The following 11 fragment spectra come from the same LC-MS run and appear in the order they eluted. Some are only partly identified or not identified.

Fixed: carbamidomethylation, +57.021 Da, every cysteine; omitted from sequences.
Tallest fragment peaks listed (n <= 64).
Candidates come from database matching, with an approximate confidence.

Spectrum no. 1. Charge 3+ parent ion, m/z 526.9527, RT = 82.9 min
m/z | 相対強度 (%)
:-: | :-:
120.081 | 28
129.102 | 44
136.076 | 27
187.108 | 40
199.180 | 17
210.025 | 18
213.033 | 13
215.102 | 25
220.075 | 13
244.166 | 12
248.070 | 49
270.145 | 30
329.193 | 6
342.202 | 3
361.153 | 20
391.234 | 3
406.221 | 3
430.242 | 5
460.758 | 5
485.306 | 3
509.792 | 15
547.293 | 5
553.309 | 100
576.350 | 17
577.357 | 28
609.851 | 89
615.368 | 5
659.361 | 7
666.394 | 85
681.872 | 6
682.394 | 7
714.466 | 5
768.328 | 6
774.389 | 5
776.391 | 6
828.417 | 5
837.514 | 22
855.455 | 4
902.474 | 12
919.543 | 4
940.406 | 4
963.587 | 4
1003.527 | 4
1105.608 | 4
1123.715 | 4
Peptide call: SCLISVGYTIRPGR [0.90]
Bond coverage: 5 of 13; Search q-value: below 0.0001; Neutral mass: 1577.836 Da; Stretches of unproven order: S1-C2, V6-R11, P12-R14
Annotation:
136.08 imm Y
187.11 internal SV
220.08 a2
248.07 b2
329.19 y3
361.15 b3
509.79 y9^2
553.31 y10^2
609.85 y11^2
666.39 y12^2
682.39 y6-NH3
1105.61 y10

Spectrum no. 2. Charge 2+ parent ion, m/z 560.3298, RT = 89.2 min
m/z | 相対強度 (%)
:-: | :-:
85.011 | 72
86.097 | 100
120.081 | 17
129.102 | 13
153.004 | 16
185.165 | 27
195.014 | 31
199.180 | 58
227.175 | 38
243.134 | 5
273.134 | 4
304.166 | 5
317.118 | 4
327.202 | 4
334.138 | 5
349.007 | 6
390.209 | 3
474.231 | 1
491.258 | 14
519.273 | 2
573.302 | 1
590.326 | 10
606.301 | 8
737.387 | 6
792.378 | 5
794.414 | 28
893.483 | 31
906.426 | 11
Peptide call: LIVGFVTSQR [0.99]
Bond coverage: 6 of 9; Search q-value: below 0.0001; Neutral mass: 1118.645 Da; Stretches of unproven order: S8-R10
Annotation:
86.10 imm L/I
120.08 imm F
199.18 a2
227.18 b2
304.17 internal VGF
390.21 y3
474.23 y4-NH3
491.26 y4
573.30 y5-NH3
590.33 y5
737.39 y6
794.41 y7
893.48 y8

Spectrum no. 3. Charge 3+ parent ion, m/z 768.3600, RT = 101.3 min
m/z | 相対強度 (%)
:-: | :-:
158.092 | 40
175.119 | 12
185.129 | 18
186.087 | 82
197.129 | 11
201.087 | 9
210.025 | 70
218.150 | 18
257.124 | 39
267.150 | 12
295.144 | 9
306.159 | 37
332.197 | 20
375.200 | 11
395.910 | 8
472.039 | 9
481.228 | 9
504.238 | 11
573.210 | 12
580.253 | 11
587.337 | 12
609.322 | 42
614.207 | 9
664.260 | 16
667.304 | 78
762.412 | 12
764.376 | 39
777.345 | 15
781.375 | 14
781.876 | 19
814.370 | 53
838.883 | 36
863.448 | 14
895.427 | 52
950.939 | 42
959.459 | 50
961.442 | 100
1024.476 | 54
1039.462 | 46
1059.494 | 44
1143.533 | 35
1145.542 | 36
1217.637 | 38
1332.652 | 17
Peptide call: NAAEQLDNDDPEKVALCAMAK [0.99]
Bond coverage: 12 of 20; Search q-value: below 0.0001; Neutral mass: 2302.058 Da; Stretches of unproven order: N1-A2, N8-D9, P11-K13, A15-L16, C17-M19, A20-K21
Annotation:
158.09 a2
185.13 internal AL
186.09 b2
201.09 internal AE
218.15 y2
257.12 b3
580.25 y5
609.32 y11^2
764.38 y7
781.38 y14^2
781.88 y14^2 isotope
838.88 y15^2
863.45 y8
895.43 y16^2
950.94 y17-NH3^2
959.46 y17^2
1059.49 y19^2
1217.64 y11
1332.65 y12

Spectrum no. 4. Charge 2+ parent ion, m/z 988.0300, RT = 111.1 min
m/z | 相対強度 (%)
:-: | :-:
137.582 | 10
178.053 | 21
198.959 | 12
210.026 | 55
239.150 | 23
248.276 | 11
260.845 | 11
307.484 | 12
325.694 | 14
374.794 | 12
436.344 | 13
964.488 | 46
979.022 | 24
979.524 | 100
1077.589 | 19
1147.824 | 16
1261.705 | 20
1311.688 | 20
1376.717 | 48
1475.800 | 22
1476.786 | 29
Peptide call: QKTAAVDALLIEQFNTGR [0.90]
Bond coverage: 5 of 17; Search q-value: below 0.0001; Neutral mass: 1974.045 Da; Stretches of unproven order: Q1-A5, A8-L9, I11-R18
Annotation:
239.15 b2-H2O
964.49 y8
979.02 p-H2O^2
979.52 p-NH3^2
1077.59 y9
1261.71 y11
1376.72 y12
1475.80 y13

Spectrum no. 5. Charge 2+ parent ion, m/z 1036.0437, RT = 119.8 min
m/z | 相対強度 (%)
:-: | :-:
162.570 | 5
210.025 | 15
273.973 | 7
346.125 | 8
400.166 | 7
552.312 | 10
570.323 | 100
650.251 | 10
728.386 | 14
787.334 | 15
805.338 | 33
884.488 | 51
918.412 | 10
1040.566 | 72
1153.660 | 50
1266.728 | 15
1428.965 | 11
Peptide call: SMTDEQLIIGVGVSAPPAGTK [0.90]
Bond coverage: 6 of 20; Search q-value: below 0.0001; Neutral mass: 2070.073 Da; Stretches of unproven order: S1-L7, G10-V11, G12-V13, S14-A15, P16-K21
Annotation:
346.13 internal TDE
552.31 y6-H2O
570.32 y6
728.39 y8
787.33 b7-H2O
805.34 b7
884.49 y10
918.41 b8
1040.57 y12
1153.66 y13
1266.73 y14

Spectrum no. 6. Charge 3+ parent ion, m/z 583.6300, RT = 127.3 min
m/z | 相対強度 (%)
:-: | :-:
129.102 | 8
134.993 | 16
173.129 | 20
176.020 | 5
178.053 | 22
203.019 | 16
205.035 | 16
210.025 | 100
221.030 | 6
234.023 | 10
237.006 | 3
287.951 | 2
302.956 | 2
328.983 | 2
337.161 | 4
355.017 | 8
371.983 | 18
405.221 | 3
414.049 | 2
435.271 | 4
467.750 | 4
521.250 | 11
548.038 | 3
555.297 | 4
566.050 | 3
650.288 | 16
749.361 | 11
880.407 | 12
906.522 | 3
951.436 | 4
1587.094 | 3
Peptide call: SIGLVEQAAMVESQMR [0.90]
Bond coverage: 5 of 15; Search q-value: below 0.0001; Neutral mass: 1747.868 Da; Stretches of unproven order: S1-A8, S13-R16
Annotation:
173.13 a2
521.25 y4
650.29 y5
749.36 y6
880.41 y7
951.44 y8

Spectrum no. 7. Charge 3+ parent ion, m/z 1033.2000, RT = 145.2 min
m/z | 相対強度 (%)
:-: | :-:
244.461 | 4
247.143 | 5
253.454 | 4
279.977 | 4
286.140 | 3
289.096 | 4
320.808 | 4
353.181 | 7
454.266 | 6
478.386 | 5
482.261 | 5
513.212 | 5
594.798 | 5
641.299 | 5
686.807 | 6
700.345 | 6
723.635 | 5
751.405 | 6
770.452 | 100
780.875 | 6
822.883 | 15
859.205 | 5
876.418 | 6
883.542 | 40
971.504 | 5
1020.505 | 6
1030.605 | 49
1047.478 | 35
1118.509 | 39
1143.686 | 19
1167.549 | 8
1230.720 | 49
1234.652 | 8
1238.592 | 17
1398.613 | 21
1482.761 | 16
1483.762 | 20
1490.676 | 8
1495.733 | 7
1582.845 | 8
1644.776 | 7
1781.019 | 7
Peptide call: TNANVHLSCIGACPTATVSLFLPGQTLVR [0.90]
Bond coverage: 8 of 28; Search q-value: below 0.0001; Neutral mass: 3096.578 Da; Stretches of unproven order: T1-G11, P14-V18, P23-R29
Annotation:
289.10 internal GAC
770.45 y7
883.54 y8
1030.61 y9
1143.69 y10
1167.55 b11
1230.72 y11
1238.59 b12
1398.61 b13

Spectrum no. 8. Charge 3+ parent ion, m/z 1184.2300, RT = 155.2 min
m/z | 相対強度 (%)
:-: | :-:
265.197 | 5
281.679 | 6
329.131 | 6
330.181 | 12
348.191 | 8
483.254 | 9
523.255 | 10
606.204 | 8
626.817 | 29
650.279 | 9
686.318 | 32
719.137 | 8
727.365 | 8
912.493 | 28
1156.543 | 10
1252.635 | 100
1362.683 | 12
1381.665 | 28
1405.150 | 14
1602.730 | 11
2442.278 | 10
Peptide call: ISFYMTSFGEEGNHVGSAAALEPQDLIYGQYR [0.60]
Neutral mass: 3549.668 Da
Annotation:
330.18 b3-H2O
348.19 b3
523.26 y4
626.82 y10^2
686.32 y5
912.49 y7
1252.64 y10
1381.67 y11

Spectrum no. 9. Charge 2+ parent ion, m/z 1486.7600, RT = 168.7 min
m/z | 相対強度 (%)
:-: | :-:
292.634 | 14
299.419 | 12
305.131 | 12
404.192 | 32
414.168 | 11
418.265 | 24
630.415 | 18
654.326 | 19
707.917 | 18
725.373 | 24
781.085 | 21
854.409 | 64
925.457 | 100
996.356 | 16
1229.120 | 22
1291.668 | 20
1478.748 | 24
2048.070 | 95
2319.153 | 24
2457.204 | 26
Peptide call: NFAAIHAEAPEFVEMSVEQEILVTGIK [0.90]
Bond coverage: 7 of 26; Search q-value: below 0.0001; Neutral mass: 2971.505 Da; Stretches of unproven order: N1-A4, I5-H6, P10-I21, L22-V23, T24-K27
Annotation:
404.19 b4
418.27 y4
630.42 y6
654.33 b6
725.37 b7
854.41 b8
925.46 b9
2048.07 y18
2319.15 y21

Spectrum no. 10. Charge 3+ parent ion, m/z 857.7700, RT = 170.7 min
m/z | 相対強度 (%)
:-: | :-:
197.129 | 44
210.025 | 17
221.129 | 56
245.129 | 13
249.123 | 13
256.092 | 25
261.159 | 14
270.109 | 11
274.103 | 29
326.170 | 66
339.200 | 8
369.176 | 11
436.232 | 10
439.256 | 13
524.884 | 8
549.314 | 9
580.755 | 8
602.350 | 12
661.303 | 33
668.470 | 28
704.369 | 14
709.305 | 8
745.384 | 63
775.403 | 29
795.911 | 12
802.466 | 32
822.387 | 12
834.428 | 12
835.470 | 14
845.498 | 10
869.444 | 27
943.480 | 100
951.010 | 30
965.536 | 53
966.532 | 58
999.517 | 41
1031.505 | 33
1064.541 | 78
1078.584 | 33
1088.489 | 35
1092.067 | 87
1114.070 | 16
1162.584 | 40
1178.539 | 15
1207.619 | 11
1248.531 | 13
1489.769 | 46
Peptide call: TFPVEIFFTPNAEKDYLEAAIR [0.90]
Bond coverage: 8 of 21; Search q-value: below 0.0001; Neutral mass: 2570.288 Da; Stretches of unproven order: T1-F2, P3-E5, I6-F7, P10-A12, K14-D15, Y16-R22
Annotation:
221.13 a2
249.12 b2
326.17 internal PVE
439.26 internal PVEI
745.38 y13^2
795.91 y14^2
834.43 b7
835.47 y7
869.44 y15^2
999.52 y17^2
1064.54 b9-H2O
1078.58 y9
1207.62 y10
1489.77 y13

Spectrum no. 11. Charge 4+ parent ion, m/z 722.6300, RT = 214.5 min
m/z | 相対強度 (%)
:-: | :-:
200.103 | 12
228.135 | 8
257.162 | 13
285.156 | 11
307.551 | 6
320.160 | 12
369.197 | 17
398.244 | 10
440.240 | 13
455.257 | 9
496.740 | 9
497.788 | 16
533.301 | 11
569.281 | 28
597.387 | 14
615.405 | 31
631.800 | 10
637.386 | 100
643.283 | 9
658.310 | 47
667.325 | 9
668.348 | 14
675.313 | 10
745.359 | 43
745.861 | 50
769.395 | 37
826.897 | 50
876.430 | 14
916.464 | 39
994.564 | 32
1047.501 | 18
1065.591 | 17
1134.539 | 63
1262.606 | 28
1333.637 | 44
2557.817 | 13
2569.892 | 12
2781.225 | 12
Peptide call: GAGVGLGLVAAAGAAVYGVAQSMFTVEAGHR [0.99]
Bond coverage: 17 of 30; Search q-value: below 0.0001; Neutral mass: 2886.491 Da; Stretches of unproven order: G1-V4, G5-L6, G7-G13, G18-V19, G29-R31
Annotation:
200.10 internal AQ
228.14 internal AGV
257.16 a4
285.16 b4
320.16 internal VYG
369.20 y3
440.24 y4
455.26 b6
569.28 y5
631.80 y11^2
658.31 y12-H2O^2
667.33 y12^2
668.35 y6
745.36 y14^2
745.86 y14^2 isotope
769.40 y7
826.90 y15^2
876.43 y16^2
916.46 y8
994.56 b13
1047.50 y9
1065.59 b14
1134.54 y10
1262.61 y11
1333.64 y12

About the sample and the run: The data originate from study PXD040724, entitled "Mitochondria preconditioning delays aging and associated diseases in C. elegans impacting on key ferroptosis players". Sample species: Caenorhabditis elegans. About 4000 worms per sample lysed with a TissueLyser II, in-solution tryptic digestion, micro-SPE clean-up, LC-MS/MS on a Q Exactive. Conditions of this sample: material: whole worms; extract: tryptic digest of worm lysate. Digestion protease: trypsin. MS used: Q Exactive.